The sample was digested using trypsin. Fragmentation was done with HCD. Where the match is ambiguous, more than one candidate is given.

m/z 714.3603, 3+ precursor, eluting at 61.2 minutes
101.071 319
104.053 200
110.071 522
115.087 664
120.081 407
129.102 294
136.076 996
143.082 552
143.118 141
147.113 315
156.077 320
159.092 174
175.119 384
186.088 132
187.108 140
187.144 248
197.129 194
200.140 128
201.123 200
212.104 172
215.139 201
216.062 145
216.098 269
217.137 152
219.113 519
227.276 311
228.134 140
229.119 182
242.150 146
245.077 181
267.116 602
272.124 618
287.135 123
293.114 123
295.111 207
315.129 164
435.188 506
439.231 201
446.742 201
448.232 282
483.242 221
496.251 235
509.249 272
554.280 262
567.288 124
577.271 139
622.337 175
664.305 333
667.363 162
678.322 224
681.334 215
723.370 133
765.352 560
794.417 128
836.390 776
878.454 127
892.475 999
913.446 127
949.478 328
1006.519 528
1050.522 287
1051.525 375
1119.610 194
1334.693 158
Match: [+43.0058]-VEYMLQSQINPQLAGHGGR
Confidence: 0.90
Chemical formula: C91H145N29O29S | Theoretical neutral mass: 2140.0484 Da | Backbone bonds with an ion: 11 of 18 | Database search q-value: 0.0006 | Neutral mass: 2140.059 Da | Order taken from the database: M4-Q6, S7-Q8, P11-Q12, G15-G18
Annotation:
mz,ion
101.071,Q immonium
104.053,M immonium
110.071,H immonium
115.087,a1
136.076,Y immonium
143.082,b1
175.119,y1
242.150,internal-LAG
272.124,b2
435.188,b3
446.742,y9^2
483.242,y5
554.280,y6
667.363,y7
723.370,y14-17^2
892.475,y9
1006.519,y10
1119.610,y11
1334.693,y13